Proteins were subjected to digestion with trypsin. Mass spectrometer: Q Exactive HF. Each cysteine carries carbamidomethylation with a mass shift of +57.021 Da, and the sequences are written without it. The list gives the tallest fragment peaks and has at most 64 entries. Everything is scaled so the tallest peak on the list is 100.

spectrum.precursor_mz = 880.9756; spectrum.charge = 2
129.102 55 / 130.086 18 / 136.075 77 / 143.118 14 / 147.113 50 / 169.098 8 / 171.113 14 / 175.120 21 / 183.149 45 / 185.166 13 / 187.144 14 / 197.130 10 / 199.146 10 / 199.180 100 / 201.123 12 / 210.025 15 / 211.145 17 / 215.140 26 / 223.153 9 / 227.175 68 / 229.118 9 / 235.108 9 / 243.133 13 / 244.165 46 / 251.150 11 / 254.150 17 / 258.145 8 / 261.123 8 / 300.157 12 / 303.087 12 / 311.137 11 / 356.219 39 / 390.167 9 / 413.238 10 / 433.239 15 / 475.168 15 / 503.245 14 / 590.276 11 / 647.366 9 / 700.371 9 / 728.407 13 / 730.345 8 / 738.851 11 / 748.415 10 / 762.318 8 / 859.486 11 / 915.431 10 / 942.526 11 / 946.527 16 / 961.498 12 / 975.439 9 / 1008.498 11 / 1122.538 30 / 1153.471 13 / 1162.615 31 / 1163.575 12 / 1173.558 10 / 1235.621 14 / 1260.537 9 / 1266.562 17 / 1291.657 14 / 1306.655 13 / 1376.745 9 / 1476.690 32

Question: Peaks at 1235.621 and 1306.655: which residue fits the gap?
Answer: A difference of 71.034 is observed; it matches alanine (A), residue mass 71.037.

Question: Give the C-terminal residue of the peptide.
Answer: Lysine, K.

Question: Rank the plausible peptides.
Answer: IIEVAINEMTTITGQK [99%]

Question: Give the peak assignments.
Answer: 147.11 is y1 +K, 433.24 is y4 +TGQ, 647.37 is y6 +TI, 748.42 is y7 +T, 1008.50 is y9 +EM, 1122.54 is y10 +N, 1235.62 is y11 +I, 1306.66 is y12 +A, 227.18 is b2 +II, 356.22 is b3 +E, 129.10 is y1-H2O, 130.09 is y1-NH3, 258.15 is y2-NH3, 199.18 is a2, 413.24 is IEVA internal

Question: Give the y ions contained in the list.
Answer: y1, y4, y6, y7, y9, y10, y11 and y12.

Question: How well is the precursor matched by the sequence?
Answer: The computed m/z is 880.9768; the error is therefore -1.3 ppm.

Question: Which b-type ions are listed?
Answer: b2 and b3.